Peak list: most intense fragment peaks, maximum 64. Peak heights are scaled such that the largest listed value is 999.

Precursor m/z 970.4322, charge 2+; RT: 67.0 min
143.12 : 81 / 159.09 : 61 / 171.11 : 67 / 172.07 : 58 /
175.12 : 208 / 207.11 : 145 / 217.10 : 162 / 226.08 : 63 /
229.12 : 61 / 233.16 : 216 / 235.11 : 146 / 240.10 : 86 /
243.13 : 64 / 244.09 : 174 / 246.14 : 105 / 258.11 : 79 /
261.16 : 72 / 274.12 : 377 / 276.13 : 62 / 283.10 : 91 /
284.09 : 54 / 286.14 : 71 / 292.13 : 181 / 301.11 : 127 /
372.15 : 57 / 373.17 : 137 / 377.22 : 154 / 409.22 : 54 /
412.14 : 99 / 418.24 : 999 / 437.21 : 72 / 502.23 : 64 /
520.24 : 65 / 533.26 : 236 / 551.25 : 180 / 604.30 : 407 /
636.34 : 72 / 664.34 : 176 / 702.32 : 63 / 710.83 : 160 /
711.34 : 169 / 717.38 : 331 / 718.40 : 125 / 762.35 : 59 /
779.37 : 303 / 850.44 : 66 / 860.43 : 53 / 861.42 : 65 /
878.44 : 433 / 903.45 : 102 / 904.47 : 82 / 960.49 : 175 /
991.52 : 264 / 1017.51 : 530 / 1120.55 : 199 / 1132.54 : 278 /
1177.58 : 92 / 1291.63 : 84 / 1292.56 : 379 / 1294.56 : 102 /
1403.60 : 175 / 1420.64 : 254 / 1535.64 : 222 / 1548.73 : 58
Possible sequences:
#1 FSGLDQC(cam)DGGWLADGSVR | 99%
Bonds covered: 13 of 17
Protein match: Hyaluronan and proteoglycan link protein 2 (HAPLN2, Q9GZV7)
Taxon: Homo sapiens
Stretches of unproven order: F1-S2, G10-W11, G15-V17
Assignments: y1 175.12 | y4 418.24 | y5 533.26 | y6 604.30 | y7 717.38 | y9 960.49 | y10 1017.51 | y11 1132.54 | y12 1292.56 | y14 1535.64 | b2 235.11 | b3 292.13 | b5 520.24 | y13-NH3 1403.60 | b2-H2O 217.10 | b3-H2O 274.12 | b5-H2O 502.23 | a2 207.11 | int GL-CO 143.12 | int GL 171.11 | int LD 229.12 | int DQ 244.09 | int GLD 286.14 | int SGLD 373.17 | immonium W 159.09

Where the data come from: Taxonomy: Homo sapiens. Extracellular vesicles were isolated from post-mortem prefrontal cortex of Alzheimer's disease patients and non-demented controls (pools of four donors each) and separated into enriched-small and enriched-large vesicle fractions. Two enzymatic brain dissociation protocols (papain versus collagenase) were compared for vesicle integrity, and label-free proteomics characterised disease- and size-specific protein content. Conditions of this sample: material: brain-derived extracellular vesicles (prefrontal cortex, post-mortem); clinical group: Alzheimer's disease; extract: enriched-large extracellular vesicles; brain dissociation enzyme: collagenase. Proteolysis was carried out with trypsin. Which instrument and fragmentation? Q Exactive and HCD.